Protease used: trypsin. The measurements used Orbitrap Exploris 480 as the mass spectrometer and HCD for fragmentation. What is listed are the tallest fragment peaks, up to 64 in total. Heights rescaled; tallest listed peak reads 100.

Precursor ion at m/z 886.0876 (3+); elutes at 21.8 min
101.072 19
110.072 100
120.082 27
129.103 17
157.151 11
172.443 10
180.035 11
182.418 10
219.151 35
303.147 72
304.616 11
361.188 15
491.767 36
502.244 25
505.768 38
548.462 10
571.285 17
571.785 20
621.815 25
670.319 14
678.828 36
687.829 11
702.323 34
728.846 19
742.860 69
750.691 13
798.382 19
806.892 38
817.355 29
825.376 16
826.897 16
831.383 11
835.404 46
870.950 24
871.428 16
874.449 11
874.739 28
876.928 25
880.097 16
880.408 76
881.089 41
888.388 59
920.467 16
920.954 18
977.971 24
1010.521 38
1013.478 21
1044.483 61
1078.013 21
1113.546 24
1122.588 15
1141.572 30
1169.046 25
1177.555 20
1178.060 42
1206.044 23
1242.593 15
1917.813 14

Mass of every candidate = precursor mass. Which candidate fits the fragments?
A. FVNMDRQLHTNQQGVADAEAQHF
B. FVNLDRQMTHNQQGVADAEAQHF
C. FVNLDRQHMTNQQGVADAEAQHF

The answer is C. Matching b and y ions: 20 for A, 18 for B and 22 for C.

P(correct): 99%
Assigned peaks: 101.072 immonium Q; 110.072 immonium H; 120.082 immonium F; 219.151 a2; 303.147 y2; 361.188 b3; 502.244 y4; 505.768 b8(2+); 571.285 b9(2+); 571.785 b9(2+) M+1; 621.815 b10(2+); 670.319 b11-17(2+); 678.828 b11(2+); 702.323 y6; 742.860 b12(2+); 798.382 b13-17(2+); 806.892 b13(2+); 817.355 y7; 826.897 b14-17(2+); 835.404 b14(2+); 880.097 prec-18(3+); 880.408 prec-17(3+); 888.388 y8; 920.467 b16(2+); 977.971 b17(2+); 1010.521 b8; 1013.478 b18(2+); 1044.483 y10; 1078.013 b19(2+); 1113.546 b20(2+); 1141.572 b9; 1169.046 b21-17(2+); 1177.555 b21(2+); 1178.060 b21(2+) M+1; 1242.593 b10